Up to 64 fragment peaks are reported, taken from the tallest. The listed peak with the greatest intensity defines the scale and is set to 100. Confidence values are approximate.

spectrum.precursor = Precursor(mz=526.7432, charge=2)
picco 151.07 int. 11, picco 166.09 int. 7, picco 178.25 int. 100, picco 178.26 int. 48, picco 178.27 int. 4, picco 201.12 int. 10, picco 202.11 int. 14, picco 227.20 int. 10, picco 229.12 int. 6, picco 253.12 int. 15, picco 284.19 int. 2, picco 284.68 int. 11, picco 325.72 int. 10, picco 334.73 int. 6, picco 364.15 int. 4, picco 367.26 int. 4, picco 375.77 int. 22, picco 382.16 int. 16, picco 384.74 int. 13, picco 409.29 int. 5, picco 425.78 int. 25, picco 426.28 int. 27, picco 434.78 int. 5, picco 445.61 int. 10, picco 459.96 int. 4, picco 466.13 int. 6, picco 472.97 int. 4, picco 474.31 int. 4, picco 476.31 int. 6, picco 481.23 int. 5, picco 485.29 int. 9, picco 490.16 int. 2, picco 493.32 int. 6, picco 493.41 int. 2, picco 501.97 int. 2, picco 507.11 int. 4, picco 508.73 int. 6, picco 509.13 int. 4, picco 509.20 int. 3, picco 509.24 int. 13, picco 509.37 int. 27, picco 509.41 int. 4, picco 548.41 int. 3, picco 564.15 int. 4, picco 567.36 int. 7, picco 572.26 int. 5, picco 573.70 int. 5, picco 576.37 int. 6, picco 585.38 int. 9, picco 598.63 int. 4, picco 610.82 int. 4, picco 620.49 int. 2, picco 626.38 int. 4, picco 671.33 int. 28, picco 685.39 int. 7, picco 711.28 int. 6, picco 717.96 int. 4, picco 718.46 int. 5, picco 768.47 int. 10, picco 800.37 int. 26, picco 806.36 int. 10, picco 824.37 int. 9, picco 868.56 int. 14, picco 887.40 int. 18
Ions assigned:
166.09	y1 +F
253.12	y2 +S
382.16	y3 +E
481.23	y4 +V
711.28	y6 +DD
824.37	y7 +I
229.12	b2 +DI
572.26	b5 +IDD
671.33	b6 +V
800.37	b7 +E
887.40	b8 +S
364.15	y3-H2O
806.36	y7-H2O
201.12	a2
Putative peptide: DIIDDVESF
Assignment confidence: 0.99
Modified residues: none
Error: +0.8 ppm
Matched intensity: 24%
Backbone bonds with an ion: 6 of 8
Source protein: Phosphoribosyl pyrophosphate synthase-associated protein 1 (PRPSAP1, Q14558)
Protein's organism: Homo sapiens
Measured neutral mass: 1051.472 Da

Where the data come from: Species sampled: Homo sapiens. Experimental condition: material: brain tumor tissue; clinical group: medulloblastoma; extract: HLA class I immunoprecipitation (W6/32). The peptides were measured without protease digestion. Acquired on Orbitrap Fusion Lumos with CID.